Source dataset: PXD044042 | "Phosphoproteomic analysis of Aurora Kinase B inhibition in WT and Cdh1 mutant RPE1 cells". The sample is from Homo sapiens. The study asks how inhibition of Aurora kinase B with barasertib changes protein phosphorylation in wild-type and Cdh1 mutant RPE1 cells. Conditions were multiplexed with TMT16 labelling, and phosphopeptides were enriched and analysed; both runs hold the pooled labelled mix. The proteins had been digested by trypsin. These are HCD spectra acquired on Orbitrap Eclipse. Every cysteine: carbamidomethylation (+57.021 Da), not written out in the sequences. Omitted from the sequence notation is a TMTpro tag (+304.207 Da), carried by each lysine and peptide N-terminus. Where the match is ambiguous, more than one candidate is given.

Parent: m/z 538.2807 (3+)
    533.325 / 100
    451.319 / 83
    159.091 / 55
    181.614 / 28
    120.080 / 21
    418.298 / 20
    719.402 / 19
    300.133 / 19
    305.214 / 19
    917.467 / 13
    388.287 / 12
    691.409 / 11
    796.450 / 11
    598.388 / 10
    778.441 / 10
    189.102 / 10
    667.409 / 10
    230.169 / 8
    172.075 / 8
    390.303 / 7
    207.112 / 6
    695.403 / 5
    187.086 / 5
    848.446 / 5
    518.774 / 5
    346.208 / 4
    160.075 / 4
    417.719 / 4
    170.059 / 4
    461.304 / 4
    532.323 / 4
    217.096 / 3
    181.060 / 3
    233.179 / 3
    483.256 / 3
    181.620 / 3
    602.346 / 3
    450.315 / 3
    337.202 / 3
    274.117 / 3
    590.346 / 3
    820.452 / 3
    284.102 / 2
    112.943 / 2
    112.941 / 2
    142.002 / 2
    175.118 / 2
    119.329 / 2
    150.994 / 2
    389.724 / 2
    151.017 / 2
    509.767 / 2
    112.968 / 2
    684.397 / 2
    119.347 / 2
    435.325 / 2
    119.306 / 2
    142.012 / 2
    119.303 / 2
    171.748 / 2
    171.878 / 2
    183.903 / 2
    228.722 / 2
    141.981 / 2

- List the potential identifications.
  LDWES[Phospho]FK [0.99]

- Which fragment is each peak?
  533.325: b_2 | 451.319: y_1 | 159.091: immonium W | 120.080: immonium F | 418.298: b_1 | 719.402: b_3 | 305.214: whole tag | 917.467: b_5-H3PO4 | 691.409: a_3 | 796.450: y_4-H3PO4 | 598.388: y_2 | 667.409: y_3-H3PO4 | 390.303: a_1 | 848.446: b_4 | 820.452: a_4

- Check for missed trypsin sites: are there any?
  None were missed.

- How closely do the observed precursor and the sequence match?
  The deviation from the calculated m/z of 538.2804 is +0.5 ppm.

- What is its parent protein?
  Craniofacial development protein 1 (CFDP1, Q9UEE9), residues 246 to 252.

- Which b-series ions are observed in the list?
  b1, b2, b3 and b4.